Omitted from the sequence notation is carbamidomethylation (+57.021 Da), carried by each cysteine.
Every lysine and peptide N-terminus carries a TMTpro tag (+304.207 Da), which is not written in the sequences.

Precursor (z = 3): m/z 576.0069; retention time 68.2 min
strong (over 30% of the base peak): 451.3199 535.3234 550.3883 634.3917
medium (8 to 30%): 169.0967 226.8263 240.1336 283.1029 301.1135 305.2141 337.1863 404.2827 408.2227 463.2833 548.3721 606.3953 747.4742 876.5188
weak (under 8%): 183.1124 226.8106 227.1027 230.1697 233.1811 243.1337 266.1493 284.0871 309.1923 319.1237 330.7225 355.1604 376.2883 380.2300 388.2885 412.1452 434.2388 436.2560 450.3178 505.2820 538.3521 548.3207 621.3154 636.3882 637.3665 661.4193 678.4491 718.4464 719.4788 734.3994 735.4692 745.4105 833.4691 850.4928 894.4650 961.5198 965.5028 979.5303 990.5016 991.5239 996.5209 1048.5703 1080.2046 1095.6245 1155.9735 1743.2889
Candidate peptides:
* VMVLEN(deam)GQVK	99%
Formula: C64[13C]14H134N14[15N]4O22S
Theoretical neutral mass: 1724.9992 Da
Explained intensity: 64%
Bond coverage: 9 of 9
Neutral mass: 1724.999 Da
Order not shown by the fragments: none
Peaks accounted for: y_1+ = 451.3199 | b_3+ = 634.3917 | b_2+ = 535.3234 | y_2+ = 550.3883 | b_4+ = 747.4742 | b_1+ = 404.2827 | internal N(deam)GQ = 301.1135 | b_5+ = 876.5188 | cleaved tag = 305.2141 | a_3+ = 606.3953 | y_5+ = 850.4928 | a_1+ = 376.2883 | y_4+ = 735.4692 | y_3+ = 678.4491 | internal LE = 243.1337 | y_3-NH3+ = 661.4193 | y_5-NH3+ = 833.4691 | y_4-NH3+ = 718.4464 | a_4+ = 719.4788 | y_6+ = 979.5303 | y_6-H2O+ = 961.5198 | b_7+ = 1048.5703

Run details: Digestion protease: trypsin. Instrument: Orbitrap Fusion Lumos.